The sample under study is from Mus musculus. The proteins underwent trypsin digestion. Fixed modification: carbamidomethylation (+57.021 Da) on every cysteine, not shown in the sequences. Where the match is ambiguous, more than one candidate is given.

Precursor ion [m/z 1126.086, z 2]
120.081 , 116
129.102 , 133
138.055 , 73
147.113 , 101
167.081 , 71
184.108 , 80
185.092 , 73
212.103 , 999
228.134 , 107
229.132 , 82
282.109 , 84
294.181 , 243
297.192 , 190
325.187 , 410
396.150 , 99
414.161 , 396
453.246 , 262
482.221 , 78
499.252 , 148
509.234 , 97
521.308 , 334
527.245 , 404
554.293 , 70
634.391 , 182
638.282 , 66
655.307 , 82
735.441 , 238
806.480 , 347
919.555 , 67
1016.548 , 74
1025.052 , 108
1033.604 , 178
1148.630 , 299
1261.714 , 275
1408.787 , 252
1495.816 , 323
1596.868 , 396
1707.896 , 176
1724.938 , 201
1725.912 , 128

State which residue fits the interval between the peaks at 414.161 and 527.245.
With a residue mass of 113.084, leucine or isoleucine (L/I) matches the gap of 113.084.

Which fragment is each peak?
147.11 [y_1+] | 294.18 [y_2+] | 521.31 [y_4+] | 634.39 [y_5+] | 735.44 [y_6+] | 806.48 [y_7+] | 919.56 [y_8+] | 1033.60 [y_9+] | 1148.63 [y_10+] | 1261.71 [y_11+] | 1408.79 [y_12+] | 1495.82 [y_13+] | 1596.87 [y_14+] | 1724.94 [y_15+] | 1025.05 [y_18++] | 414.16 [b_4+] | 527.25 [b_5+] | 655.31 [b_6+] | 129.10 [y_1-H2O+] | 1707.90 [y_15-NH3+] | 1016.55 [y_18-NH3++] | 282.11 [b_3-H2O+] | 396.15 [b_4-H2O+] | 509.23 [b_5-H2O+] | 638.28 [b_6-NH3+] | 499.25 [a_5+] | 167.08 [int. SP-H2O] | 184.11 [int. PN-CO] | 185.09 [int. SP] | 212.10 [int. PN] | 228.13 [int. NI] | 325.19 [int. PNI] | 453.25 [int. PNIQ] | 554.29 [int. PNIQT] | 120.08 [imm F]

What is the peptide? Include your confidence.
DSPNIQTSFLDNIATLNIFK - 0.99